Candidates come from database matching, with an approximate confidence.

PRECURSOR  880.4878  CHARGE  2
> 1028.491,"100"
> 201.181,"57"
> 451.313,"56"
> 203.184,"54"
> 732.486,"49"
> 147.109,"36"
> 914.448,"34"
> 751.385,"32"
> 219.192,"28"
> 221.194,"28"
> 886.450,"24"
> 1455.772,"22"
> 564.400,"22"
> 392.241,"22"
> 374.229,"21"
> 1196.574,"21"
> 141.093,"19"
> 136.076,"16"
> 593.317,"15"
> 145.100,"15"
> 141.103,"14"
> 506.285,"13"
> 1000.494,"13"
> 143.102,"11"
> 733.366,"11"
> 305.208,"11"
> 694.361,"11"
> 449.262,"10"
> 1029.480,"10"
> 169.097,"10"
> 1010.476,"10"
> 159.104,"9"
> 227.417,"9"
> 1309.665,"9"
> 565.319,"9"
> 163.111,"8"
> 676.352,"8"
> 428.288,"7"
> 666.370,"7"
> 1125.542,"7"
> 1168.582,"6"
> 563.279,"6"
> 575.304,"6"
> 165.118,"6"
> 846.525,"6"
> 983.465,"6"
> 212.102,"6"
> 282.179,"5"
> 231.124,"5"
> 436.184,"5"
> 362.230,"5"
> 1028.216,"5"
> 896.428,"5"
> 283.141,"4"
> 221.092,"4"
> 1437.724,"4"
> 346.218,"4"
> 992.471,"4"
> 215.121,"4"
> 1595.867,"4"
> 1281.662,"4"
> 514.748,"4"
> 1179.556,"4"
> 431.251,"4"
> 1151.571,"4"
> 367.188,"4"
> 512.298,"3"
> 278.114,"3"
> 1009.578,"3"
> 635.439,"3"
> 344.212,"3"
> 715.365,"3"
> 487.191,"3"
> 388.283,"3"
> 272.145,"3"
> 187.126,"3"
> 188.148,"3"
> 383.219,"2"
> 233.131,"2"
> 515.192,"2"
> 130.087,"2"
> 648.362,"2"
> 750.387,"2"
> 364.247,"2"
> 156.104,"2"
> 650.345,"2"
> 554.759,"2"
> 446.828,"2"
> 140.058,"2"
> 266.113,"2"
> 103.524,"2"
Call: [iTRAQ8plex]-SGGSTGYNPALK[iTRAQ8plex]
Confidence: 99%
PTMs: an iTRAQ 8-plex tag on the N-terminus and an iTRAQ 8-plex tag on K12
Molecular formula: C63[13C]14H126N20[15N]2O24
Backbone bonds with an ion: 11 of 11
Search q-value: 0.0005
Termini: one end was not made by the enzyme
Fragment matches: 136.076 imm. Y, 141.103 int. PA-CO, 169.097 int. PA, 212.102 int. NP, 221.092 int. GY, 278.114 int. YN, 282.179 int. PAL, 283.141 int. NPA, 364.247 a1, 392.241 b1, 431.251 b2-H2O, 436.184 int. TGYN, 449.262 b2, 451.313 y1, 506.285 b3, 564.400 y2, 565.319 a4, 575.304 b4-H2O, 593.317 b4, 635.439 y3, 666.370 a5, 676.352 b5-H2O, 694.361 b5, 732.486 y4, 733.366 b6-H2O, 751.385 b6, 846.525 y5, 886.450 a7, 896.428 b7-H2O, 914.448 b7, 1000.494 a8, 1009.578 y6, 1010.476 b8-H2O, 1028.491 b8, 1125.542 b9, 1168.582 a10, 1179.556 b10-NH3, 1196.574 b10, 1281.662 a11, 1309.665 b11

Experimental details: Source species: Capra hircus. The digesting enzyme was trypsin. Data acquired on Q Exactive HF.